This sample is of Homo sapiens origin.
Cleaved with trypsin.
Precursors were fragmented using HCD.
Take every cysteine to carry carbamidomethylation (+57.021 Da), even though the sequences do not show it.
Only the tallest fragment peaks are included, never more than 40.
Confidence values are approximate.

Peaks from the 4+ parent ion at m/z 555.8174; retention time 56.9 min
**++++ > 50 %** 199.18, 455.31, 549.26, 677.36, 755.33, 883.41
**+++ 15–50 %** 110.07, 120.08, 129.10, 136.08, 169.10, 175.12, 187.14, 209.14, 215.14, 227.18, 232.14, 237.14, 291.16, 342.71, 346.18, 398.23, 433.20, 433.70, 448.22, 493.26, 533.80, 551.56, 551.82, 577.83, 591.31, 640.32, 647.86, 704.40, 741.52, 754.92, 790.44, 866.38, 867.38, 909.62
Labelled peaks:
  110.07 imm(H)
  136.08 imm(Y)
  175.12 y(1)
  187.14 internal LT-CO
  199.18 internal LL-CO
  209.14 a(2)
  215.14 internal LT
  227.18 internal LL
  237.14 b(2)
  291.16 b(5)-H2O 2+
  398.23 b(7)-H2O 2+
  448.22 y(4)
  533.80 y(9) 2+
  549.26 y(5)
  551.56 precursor-NH3 4+
  551.82 precursor-NH3 4+ iso1
  577.83 b(10) 2+
  591.31 y(10) 2+
  647.86 y(11) 2+
  677.36 y(6)
  704.40 y(12) 2+
  754.92 y(13) 2+
  790.44 y(7)
Rank 1: HVYKALTLLDYLLKTGSER
Probability correct: 50%
Other contenders: HVYKALTLLDYLIKTGSER (50%)
These differ only by I and L, which have the same mass.
Measured neutral mass: 2219.240 Da